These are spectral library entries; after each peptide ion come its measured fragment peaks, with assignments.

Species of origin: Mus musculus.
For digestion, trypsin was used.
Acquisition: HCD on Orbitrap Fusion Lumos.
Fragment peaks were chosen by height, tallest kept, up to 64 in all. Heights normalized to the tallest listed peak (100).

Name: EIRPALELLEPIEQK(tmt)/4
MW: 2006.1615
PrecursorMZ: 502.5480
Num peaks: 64
178.20 17
183.15 35 PI-CO internal
197.13 5
199.18 12 LL-CO internal
209.09 4 EP-H2O internal
211.14 13 PI internal
215.14 15 a2
227.10 5 EP internal
227.18 6 LL internal
230.17 24 tag ion
240.10 7
243.13 23 b2
243.67 9
244.16 8 y2-NH3^2+
299.67 9
340.19 10 LEP internal
356.22 5 LEL internal
376.28 89 y1
381.22 13 b3-H2O
399.24 9 b3
405.23 5 b7^2+
405.73 5
411.22 3 PALE internal
422.26 6 y5^2+
453.27 3 LLEP internal
461.77 6 b8^2+
486.32 6 y2-H2O
487.31 38 y2-NH3
504.33 68 y2
521.32 11
539.33 7 a5
549.31 27 b5-H2O
567.32 18 b5
598.34 9
615.37 29 y3-H2O
633.38 82 y3
635.41 4
652.41 12 a6
662.40 18 b6-H2O
680.41 24 b6
746.46 10 y4
763.45 6
781.46 14 a7
791.44 30 b7-H2O
809.45 100 b7
843.51 14 y5
876.53 5
894.54 13 a8
904.53 19 b8-H2O
922.54 68 b8
990.62 4
1007.62 8 a9
1008.63 10 a9 isotope
1017.61 4 b9-H2O
1018.61 6
1035.62 15 b9
1036.62 17 b9 isotope
1119.66 6
1136.67 11 a10
1137.67 17
1146.65 7 b10-H2O
1147.65 9 b10-H2O isotope
1164.66 19 b10
1165.66 29
Confidence: 0.99

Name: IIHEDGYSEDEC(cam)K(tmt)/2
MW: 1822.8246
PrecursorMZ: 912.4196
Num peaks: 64
138.05 7
139.14 4
147.95 5
166.06 5
178.20 100
185.43 4
199.18 13 a2
221.10 4
223.16 6 IH-CO internal
227.07 5
230.17 37 tag ion
234.12 8
239.11 30 HE-CO internal
244.20 4
249.10 17 HE-H2O internal
251.15 17 IH internal
264.89 4
267.11 57 HE internal
279.15 12
288.20 7
320.24 6
340.95 4
346.22 16 b3-H2O
364.13 17 HED-H2O internal
364.23 49 b3
376.28 24 y1
380.19 8 IHE internal
382.14 23 HED internal
394.60 4
408.19 6
439.16 6 HEDG internal
465.28 5 a4
493.28 10 b4
495.22 4 IHED internal
509.22 6
536.31 38 y2
552.25 5
574.23 16
602.22 13
647.34 9 y3-H2O
659.93 6
663.56 5
665.35 43 y3
688.36 5
780.38 36 y4
781.32 9
790.33 13 y11-H2O^2+
799.34 49 y11^2+
800.28 4
800.39 9 a7
828.39 6 b7
891.41 7 y5-H2O
909.42 30 y5
933.33 6
996.45 65 y6
1159.51 19 y7
1198.52 6 y8-H2O
1216.54 82 y8
1313.55 9 y9-H2O
1314.54 7 y9-NH3
1331.56 87 y9
1442.59 29 y10-H2O
1460.61 64 y10
1597.66 9 y11
Confidence: 0.99

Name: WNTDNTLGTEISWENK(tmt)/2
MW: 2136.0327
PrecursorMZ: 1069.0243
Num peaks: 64
132.08 5
159.09 35 immonium W
170.06 12
178.20 17
198.09 7 NT-H2O internal
199.07 4 TD-H2O internal
214.10 10
216.10 14 NT internal
217.08 4 TD internal
230.17 62 tag ion
256.11 5 SW-H2O internal
270.11 6
274.12 3 SW internal
284.10 22 b2-NH3
301.13 15 b2
313.11 12 NTD-H2O internal
313.24 4
330.27 3
331.12 11 NTD internal
367.14 4
376.28 39 y1
385.15 5 b3-NH3
396.15 4
402.18 6 b3
414.16 11
432.17 6 TDNT internal
445.17 4 NTDN internal
473.29 7 y2-NH3
482.17 5
490.32 55 y2
500.18 10 b4-NH3
511.18 5
517.20 6 b4
528.21 6
597.19 3
601.35 11 y3-H2O
614.22 5 b5-NH3
619.36 56 y3
624.26 4
642.27 4
669.26 5
687.27 4
697.26 11
715.27 7 b6-NH3
782.34 4
783.33 4
805.44 50 y4
844.42 4
874.46 6 y5-H2O
875.45 6 y5-NH3
892.47 100 y5
987.54 4 y6-H2O
1005.56 45 y6
1116.59 8 y7-H2O
1134.60 29 y7
1217.64 4 y8-H2O
1235.65 22 y8
1274.66 17 y9-H2O
1275.64 9 y9-NH3
1292.67 87 y9
1387.74 5 y10-H2O
1405.75 27 y10
1506.80 10 y11
1620.85 6 y12
Confidence: 0.99

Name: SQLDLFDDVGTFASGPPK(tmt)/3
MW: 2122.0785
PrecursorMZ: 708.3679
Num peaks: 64
120.08 52 immonium F
155.08 5 GP internal
178.20 5
181.06 8
187.11 2
191.12 3 FA-CO internal
198.09 3 b2-H2O
199.07 4 b2-NH3
201.12 4 LD-CO internal
216.10 36 b2
219.11 2 FA internal
221.13 4 TF-CO internal
229.12 7 LD internal
230.17 14 tag ion
231.06 2 DD internal
233.16 2 LF-CO internal
237.17 10 y2^2+
240.13 2
249.12 2 TF internal
261.16 2 LF internal
263.10 3 FD internal
284.16 2
285.69 27 y3^2+
288.13 5 GTF-H2O internal
306.14 2 GTF internal
329.18 5 b3
330.13 3 DDV internal
342.20 3 LDL internal
357.18 2 QLD internal
376.19 4 DLF internal
376.28 47 y1
378.13 10 FDD internal
409.17 2
426.20 4 b4-H2O
427.18 4 b4-NH3
444.21 12 b4
449.20 2
470.19 2
473.33 100 y2
477.20 2 FDDV internal
491.21 5 DLFD internal
529.30 2 a5
539.28 3 b5-H2O
552.37 3 y3-H2O
557.29 6 b5
570.38 58 y3
606.24 4
617.26 3
627.40 44 y4
696.42 4 y5-H2O
704.36 4 b6
705.31 3
714.43 44 y5
719.32 3
767.46 4 y6-H2O
785.47 18 y6
819.39 2 b7
932.54 5 y7
934.41 8 b8
1033.48 3 b9
1072.60 2 y9-H2O
1073.60 3
1090.61 3 y9
1174.54 2
Confidence: 0.99

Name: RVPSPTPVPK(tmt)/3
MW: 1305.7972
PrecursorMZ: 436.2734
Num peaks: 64
120.08 7 b2-NH3^2+
136.08 6
153.10 3
153.61 2
157.11 2
169.13 24 VP-CO internal
171.11 4
173.15 3
175.12 7
178.20 38
181.10 5
185.09 3 PS internal
197.13 7 VP internal
210.03 2
211.16 10
228.18 5 a2
230.17 35 tag ion
237.17 13 y2^2+
239.11 2
239.15 3 b2-NH3
244.07 2
248.18 2
252.32 2
255.16 4
256.18 8 b2
260.15 2 b5-H2O^2+
285.16 2
296.38 2
296.68 4
297.18 5
310.68 3 b6-H2O^2+
311.18 4
313.24 3
320.19 3
331.25 3
345.71 2
350.70 3
367.23 6
376.28 42 y1
384.63 3
386.26 3
390.20 2
402.26 2
412.27 8 a4
418.95 2
422.25 12 b4-H2O
440.26 39 b4
473.33 100 y2
566.34 4
567.34 4 y9-NH3^2+
594.34 11
604.33 2
610.37 13 a6
611.37 17
620.35 29 b6-H2O
621.35 32
638.36 20 b6
639.37 24
669.45 4 y4
730.69 2
806.49 3
807.49 9
1001.59 2
1047.50 2
Confidence: 0.99

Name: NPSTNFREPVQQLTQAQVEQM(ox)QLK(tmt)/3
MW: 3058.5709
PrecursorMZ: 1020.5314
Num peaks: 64
174.16 32
178.20 36
178.21 10
184.11 15 a2
195.08 18 b2-NH3
197.13 8
200.10 16
212.10 19 b2
230.11 19
230.17 25 tag ion
240.10 16
257.12 11
325.19 21 PVQ internal
376.28 100 y1
387.13 9
436.22 10
453.25 13 PVQQ internal
489.36 58 y2
600.39 21 y3-NH3
617.42 48 y3
700.34 11
700.46 44 y4-CH4SO
764.45 18 y4
798.90 9
811.49 18
817.39 12 b7
828.51 26 y5-CH4SO
892.51 10 y5
893.52 11 y5 isotope
918.44 14 a8
929.41 10 b8-NH3
940.55 10
946.44 17 b8
957.56 55 y6-CH4SO
1056.62 31 y7-CH4SO
1114.56 22 a10
1115.57 30 a10 isotope
1120.62 9 y7
1121.63 13
1125.54 9 b10-NH3
1126.53 11 b10-NH3 isotope
1142.56 21 b10
1143.56 23 b10 isotope
1157.58 12
1167.66 8
1184.68 16 y8-CH4SO
1185.69 19 y8-CH4SO isotope
1243.62 15
1253.59 15 b11-NH3
1255.72 14 y9-CH4SO
1270.62 30 b11
1271.62 31 b11 isotope
1320.72 9
1370.68 11 a12
1371.68 15 a12 isotope
1382.65 9
1398.68 10 b12
1399.68 16 b12 isotope
1483.76 13 a13
1484.77 23
1511.76 9 b13
1512.76 13 b13 isotope
1585.81 11
1613.81 9
Confidence: 0.99